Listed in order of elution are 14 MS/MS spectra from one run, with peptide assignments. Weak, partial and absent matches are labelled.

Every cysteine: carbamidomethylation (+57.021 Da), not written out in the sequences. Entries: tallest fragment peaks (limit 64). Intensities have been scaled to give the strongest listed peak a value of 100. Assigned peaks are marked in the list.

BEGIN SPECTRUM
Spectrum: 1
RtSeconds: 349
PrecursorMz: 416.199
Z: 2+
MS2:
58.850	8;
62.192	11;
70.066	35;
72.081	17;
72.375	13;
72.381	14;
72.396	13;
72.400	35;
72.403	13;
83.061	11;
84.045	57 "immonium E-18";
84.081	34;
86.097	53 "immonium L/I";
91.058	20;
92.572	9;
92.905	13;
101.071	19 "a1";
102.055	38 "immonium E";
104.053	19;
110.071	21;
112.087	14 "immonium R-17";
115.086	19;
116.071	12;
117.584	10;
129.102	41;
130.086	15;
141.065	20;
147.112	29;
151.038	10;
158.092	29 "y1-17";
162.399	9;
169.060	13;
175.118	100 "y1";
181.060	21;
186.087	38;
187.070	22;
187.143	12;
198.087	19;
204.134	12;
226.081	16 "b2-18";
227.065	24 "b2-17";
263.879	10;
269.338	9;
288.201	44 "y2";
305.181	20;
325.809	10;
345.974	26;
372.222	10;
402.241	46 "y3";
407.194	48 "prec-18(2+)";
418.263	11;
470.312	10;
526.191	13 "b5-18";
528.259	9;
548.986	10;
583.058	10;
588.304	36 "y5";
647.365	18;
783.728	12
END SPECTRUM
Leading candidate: QDGENLR
Estimated probability: 65%
Next best: -

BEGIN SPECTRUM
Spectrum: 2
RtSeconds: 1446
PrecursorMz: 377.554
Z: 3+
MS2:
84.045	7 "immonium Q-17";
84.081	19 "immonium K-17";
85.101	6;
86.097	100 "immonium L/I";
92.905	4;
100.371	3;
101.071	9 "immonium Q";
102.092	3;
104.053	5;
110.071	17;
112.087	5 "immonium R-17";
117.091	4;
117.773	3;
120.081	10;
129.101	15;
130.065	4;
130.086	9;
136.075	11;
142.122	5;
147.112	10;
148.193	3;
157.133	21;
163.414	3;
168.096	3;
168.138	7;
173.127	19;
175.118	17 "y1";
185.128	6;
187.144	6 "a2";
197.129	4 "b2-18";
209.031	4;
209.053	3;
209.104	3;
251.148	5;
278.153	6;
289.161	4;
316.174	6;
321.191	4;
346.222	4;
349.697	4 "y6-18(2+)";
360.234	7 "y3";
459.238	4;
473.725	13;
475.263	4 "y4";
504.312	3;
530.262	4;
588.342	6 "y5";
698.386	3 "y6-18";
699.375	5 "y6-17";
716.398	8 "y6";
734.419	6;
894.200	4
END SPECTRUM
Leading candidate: LTSIQLDGKR
Estimated probability: 90%
Next best: -

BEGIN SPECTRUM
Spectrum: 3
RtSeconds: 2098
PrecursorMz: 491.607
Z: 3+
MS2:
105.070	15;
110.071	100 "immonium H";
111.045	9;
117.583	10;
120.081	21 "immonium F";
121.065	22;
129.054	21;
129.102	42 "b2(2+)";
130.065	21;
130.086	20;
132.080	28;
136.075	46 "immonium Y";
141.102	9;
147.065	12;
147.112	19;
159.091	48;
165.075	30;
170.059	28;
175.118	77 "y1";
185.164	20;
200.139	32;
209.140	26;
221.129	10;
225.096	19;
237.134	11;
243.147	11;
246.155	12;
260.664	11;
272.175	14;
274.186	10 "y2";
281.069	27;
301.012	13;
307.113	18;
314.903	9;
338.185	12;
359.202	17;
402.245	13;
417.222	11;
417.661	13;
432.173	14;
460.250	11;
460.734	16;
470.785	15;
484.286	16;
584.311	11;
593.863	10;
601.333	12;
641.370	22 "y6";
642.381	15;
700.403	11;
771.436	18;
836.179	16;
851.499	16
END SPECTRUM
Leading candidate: KKHYAGFPAQAVR
Estimated probability: 50%
Next best: -

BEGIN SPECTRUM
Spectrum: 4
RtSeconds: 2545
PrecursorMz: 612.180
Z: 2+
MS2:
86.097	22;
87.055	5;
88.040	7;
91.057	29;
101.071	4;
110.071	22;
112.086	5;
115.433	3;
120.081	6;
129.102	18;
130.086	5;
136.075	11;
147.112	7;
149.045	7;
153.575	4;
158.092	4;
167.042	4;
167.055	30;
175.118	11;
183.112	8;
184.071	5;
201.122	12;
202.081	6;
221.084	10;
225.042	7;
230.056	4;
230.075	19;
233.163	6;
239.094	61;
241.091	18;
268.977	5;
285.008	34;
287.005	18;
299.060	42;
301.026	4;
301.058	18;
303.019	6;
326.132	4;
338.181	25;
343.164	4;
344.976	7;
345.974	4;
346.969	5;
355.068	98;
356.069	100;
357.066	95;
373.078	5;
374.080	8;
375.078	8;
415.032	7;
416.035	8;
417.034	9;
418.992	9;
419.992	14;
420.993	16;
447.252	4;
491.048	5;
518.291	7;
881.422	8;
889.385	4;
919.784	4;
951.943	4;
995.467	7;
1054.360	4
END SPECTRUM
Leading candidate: not identified

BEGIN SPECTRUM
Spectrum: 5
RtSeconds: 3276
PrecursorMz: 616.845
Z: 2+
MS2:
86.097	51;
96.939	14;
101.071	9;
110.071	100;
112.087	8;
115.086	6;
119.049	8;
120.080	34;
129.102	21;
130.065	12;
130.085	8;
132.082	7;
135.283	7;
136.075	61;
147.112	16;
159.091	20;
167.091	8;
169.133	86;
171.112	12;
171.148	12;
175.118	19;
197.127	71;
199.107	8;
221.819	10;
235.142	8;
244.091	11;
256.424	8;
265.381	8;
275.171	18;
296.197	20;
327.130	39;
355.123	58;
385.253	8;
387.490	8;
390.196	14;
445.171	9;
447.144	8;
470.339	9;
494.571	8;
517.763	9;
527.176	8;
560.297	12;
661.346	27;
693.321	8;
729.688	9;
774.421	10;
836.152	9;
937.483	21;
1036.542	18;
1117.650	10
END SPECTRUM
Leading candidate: unknown

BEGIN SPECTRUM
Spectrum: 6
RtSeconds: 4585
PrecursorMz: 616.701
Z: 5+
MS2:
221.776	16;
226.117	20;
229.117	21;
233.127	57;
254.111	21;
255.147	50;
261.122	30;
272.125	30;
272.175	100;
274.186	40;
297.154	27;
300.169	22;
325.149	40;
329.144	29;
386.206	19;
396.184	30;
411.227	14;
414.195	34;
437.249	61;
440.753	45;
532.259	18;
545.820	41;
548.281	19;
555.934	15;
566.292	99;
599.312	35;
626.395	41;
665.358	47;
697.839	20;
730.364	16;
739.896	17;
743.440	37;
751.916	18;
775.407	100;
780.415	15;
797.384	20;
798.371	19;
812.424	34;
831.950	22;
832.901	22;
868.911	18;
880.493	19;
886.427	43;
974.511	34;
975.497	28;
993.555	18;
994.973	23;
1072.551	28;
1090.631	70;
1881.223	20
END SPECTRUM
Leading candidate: no peptide assigned

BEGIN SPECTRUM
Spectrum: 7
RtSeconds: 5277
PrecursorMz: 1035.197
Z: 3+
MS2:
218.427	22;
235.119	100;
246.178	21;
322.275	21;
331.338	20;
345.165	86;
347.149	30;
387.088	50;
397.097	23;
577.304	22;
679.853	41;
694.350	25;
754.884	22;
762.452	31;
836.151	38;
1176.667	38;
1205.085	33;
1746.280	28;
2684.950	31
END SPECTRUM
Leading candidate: no peptide assigned

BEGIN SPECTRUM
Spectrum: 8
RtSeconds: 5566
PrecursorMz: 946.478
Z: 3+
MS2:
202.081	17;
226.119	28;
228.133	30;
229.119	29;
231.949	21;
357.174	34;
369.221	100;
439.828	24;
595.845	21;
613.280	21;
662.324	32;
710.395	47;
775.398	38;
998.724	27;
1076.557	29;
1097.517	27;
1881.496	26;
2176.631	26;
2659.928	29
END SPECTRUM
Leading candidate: no reliable match

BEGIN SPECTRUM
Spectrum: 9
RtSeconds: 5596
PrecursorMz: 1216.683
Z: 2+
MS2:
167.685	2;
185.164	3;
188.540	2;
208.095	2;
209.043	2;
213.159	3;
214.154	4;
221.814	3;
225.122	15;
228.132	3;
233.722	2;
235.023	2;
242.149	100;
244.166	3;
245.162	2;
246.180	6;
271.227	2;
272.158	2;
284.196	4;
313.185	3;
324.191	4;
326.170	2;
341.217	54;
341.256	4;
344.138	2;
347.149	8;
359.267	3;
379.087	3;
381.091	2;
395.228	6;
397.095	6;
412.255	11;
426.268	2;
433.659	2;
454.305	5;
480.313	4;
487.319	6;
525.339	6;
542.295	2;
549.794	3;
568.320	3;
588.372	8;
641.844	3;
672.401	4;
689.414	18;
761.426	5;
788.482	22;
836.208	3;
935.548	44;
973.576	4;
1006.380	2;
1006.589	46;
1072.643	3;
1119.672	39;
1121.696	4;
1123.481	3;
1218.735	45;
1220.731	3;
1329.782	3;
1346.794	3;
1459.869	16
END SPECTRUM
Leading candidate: no confident match

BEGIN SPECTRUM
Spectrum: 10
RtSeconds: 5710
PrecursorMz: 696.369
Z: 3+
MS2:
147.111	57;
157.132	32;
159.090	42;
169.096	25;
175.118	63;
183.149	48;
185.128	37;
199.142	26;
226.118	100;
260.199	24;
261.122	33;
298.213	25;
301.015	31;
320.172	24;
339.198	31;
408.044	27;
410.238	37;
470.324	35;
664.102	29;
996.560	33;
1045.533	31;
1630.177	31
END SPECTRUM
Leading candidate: unknown

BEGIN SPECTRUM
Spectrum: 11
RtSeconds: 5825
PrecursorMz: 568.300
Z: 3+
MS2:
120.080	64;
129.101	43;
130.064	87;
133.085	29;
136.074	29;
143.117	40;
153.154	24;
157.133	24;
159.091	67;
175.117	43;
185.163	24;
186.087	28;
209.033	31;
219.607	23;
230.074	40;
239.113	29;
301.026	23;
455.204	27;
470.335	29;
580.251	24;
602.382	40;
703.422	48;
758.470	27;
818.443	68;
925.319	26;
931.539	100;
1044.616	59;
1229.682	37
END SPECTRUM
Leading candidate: no peptide assigned

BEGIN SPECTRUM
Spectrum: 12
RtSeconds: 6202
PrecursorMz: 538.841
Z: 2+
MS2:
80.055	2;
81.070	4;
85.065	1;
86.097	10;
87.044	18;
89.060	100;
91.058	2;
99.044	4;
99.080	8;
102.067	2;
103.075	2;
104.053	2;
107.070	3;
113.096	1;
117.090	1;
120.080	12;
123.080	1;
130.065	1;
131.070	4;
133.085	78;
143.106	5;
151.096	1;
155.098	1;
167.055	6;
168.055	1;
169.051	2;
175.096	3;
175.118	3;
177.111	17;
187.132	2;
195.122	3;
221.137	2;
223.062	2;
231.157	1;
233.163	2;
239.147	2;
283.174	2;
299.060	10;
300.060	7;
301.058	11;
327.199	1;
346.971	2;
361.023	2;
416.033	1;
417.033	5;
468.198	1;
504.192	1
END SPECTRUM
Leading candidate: unknown

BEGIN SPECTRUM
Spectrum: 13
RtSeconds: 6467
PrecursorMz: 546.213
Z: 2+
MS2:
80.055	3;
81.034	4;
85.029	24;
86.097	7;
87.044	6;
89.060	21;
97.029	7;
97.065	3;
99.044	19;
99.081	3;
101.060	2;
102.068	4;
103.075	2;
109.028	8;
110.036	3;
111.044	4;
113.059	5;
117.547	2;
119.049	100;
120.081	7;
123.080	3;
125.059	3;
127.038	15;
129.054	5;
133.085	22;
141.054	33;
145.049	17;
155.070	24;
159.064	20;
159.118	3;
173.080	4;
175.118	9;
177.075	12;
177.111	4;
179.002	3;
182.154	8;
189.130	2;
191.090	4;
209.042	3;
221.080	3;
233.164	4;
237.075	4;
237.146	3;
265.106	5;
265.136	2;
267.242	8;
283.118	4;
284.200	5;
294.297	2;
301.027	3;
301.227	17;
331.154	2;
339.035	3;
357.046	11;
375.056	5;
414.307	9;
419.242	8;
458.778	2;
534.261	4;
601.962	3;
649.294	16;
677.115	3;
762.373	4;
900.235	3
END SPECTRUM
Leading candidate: not identified

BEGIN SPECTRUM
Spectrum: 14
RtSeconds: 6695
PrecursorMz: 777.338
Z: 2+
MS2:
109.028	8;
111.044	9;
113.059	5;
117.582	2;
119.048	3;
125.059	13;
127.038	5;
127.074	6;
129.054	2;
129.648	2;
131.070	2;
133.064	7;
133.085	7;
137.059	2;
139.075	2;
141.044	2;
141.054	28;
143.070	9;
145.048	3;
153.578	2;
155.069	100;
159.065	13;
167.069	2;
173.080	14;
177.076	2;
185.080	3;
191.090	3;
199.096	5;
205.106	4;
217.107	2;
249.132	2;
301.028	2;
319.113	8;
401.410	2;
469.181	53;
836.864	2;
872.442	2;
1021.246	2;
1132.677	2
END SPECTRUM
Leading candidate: unknown

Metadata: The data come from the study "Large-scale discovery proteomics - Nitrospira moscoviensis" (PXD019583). This one is from Nitrospira moscoviensis. The sample: run type: fraction series; strain: M-1; genome: NZ_CP011801.1; material: cells; medium: NOB mineral salts medium with nitrite; setting: membrane bioreactor, steady state; extract: soluble protein fraction, high pH reversed-phase fractionated; fraction: high pH fraction 8. Proteins were digested with trypsin. Analysis was carried out on Q Exactive.